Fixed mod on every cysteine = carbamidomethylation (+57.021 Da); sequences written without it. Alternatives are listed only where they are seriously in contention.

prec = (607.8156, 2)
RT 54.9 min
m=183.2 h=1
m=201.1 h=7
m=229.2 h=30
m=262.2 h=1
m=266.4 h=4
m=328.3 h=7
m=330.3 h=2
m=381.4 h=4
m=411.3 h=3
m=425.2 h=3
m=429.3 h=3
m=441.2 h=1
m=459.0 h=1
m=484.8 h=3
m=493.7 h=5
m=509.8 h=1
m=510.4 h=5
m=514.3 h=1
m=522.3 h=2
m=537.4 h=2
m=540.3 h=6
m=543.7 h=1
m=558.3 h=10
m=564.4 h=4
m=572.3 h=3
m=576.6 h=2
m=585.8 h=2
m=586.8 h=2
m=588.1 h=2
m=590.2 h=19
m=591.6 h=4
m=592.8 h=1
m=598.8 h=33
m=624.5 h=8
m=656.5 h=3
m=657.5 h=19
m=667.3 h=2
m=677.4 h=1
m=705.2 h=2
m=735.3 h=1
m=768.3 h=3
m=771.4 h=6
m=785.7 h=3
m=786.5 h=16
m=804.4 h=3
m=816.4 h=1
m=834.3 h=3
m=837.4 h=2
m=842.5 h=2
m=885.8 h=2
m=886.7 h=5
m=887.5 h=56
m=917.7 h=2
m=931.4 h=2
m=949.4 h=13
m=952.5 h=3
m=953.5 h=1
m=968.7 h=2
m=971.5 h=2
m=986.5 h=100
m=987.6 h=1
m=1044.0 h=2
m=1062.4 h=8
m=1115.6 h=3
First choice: VEVTEFEDIK(+6)
Confidence in the match: confident, 99%
PTMs: a heavy SILAC label on K10
Mass error: -0.6 ppm
Explained intensity: 73%
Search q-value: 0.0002
Fragment ions:
m=183.2 h=1 ?
m=201.1 h=7 a2+
m=229.2 h=30 b2+
m=262.2 h=1 ?
m=266.4 h=4 y2+
m=328.3 h=7 b3+
m=330.3 h=2 ?
m=381.4 h=4 y3+
m=411.3 h=3 b4-H2O+
m=425.2 h=3 ?
m=429.3 h=3 b4+
m=441.2 h=1 ?
m=459.0 h=1 ?
m=484.8 h=3 ?
m=493.7 h=5 ?
m=509.8 h=1 ?
m=510.4 h=5 y4+
m=514.3 h=1 ?
m=522.3 h=2 ?
m=537.4 h=2 ?
m=540.3 h=6 b5-H2O+
m=543.7 h=1 ?
m=558.3 h=10 b5+
m=564.4 h=4 ?
m=572.3 h=3 ?
m=576.6 h=2 ?
m=585.8 h=2 ?
m=586.8 h=2 ?
m=588.1 h=2 ?
m=590.2 h=19 ?
m=591.6 h=4 ?
m=592.8 h=1 ?
m=598.8 h=33 precursor-H2O++
m=624.5 h=8 ?
m=656.5 h=3 ?
m=657.5 h=19 y5+
m=667.3 h=2 ?
m=677.4 h=1 ?
m=705.2 h=2 ?
m=735.3 h=1 ?
m=768.3 h=3 ?
m=771.4 h=6 ?
m=785.7 h=3 ?
m=786.5 h=16 y6+
m=804.4 h=3 ?
m=816.4 h=1 ?
m=834.3 h=3 b7+
m=837.4 h=2 ?
m=842.5 h=2 ?
m=885.8 h=2 ?
m=886.7 h=5 ?
m=887.5 h=56 y7+
m=917.7 h=2 ?
m=931.4 h=2 b8-H2O+
m=949.4 h=13 b8+
m=952.5 h=3 ?
m=953.5 h=1 ?
m=968.7 h=2 ?
m=971.5 h=2 ?
m=986.5 h=100 y8+
m=987.6 h=1 y8+ 13C
m=1044.0 h=2 ?
m=1062.4 h=8 b9+
m=1115.6 h=3 y9+

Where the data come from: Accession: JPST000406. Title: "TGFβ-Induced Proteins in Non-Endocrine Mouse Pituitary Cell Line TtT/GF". The sample was taken from Mus musculus. Conditions of this sample: strain: TtT/GF; material: cultured cells; silac mix: vehicle (light) and SB431542 TGFβ receptor I inhibitor (heavy); fraction: fraction 2. Digest: trypsin. Spectra were acquired on LTQ Orbitrap. Fragment masses are of low resolution, good to about 0.5 m/z.